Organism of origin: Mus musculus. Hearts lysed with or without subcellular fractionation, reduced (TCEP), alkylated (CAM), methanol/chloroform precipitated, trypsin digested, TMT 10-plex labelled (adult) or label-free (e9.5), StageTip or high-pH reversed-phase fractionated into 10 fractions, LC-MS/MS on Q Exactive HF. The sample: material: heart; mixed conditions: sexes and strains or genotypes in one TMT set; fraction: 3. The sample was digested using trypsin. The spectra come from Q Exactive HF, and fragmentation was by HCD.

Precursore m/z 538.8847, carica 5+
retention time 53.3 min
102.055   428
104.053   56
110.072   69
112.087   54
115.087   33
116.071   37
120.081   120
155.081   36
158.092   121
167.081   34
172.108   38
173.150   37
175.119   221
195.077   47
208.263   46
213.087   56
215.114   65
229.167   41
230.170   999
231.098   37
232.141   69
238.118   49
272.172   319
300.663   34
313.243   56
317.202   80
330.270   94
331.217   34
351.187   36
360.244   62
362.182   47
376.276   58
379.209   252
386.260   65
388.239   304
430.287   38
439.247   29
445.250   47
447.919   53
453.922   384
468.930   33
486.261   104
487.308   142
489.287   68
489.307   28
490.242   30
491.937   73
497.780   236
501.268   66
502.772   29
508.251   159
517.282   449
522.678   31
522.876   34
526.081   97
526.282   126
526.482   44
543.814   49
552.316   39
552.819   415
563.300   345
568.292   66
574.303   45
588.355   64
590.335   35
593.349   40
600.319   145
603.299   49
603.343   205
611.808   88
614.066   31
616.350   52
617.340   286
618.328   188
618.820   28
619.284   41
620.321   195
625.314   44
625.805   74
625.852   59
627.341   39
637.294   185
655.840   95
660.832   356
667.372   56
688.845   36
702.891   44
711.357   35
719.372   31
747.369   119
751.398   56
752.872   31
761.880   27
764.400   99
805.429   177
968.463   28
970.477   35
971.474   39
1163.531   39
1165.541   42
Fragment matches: 230.170 = whole tag, 517.282 = b3, 102.055 = E immonium, 552.819 = b6++, 563.300 = y7++, 388.239 = b2, 617.340 = b7++, 379.209 = y3, 497.780 = y6++, 175.119 = y1, 620.321 = y8++, 618.328 = b4, 637.294 = y5, 508.251 = y4, 600.319 = b4-H2O, 487.308 = internal-EK[TMT6plex], 526.282 = precursor-CH4SO^5 iso1, 158.092 = y1-NH3, 120.081 = F immonium, 747.369 = b5, 526.081 = precursor-CH4SO^5, 655.840 = y9++, 611.808 = y8-NH3++, 317.202 = b1, 232.141 = y2, 489.287 = a3, 215.114 = y2-NH3, 588.355 = internal-TEK[TMT6plex], 360.244 = a2, 213.087 = internal-ET-H2O, 104.053 = M immonium, 112.087 = R-NH3 immonium, 616.350 = internal-EK[TMT6plex]E, 543.814 = b6-H2O++, 362.182 = y3-NH3, 526.482 = precursor-CH4SO^5 iso2, 619.284 = y5-H2O, 231.098 = internal-ET, 590.335 = a4, 719.372 = a5, 490.242 = y4-H2O, 489.307 = internal-MK[TMT6plex]
Suggested sequence: [TMT6plex]-SAETEK[TMT6plex]EM[Oxidation]ANMK[TMT6plex]EEFGR [0.90]
Modifications: a TMT 6/10/11-plex tag on the N-terminus, a TMT 6/10/11-plex tag on K6, oxidation on M8 and a TMT 6/10/11-plex tag on K12
Theoretical neutral mass: 2689.3660 Da
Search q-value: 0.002
Source protein: Myosin-6 (Myh6, Q02566)
Residues: 844-860
Organism: Mus musculus
Neutral mass: 2689.387 Da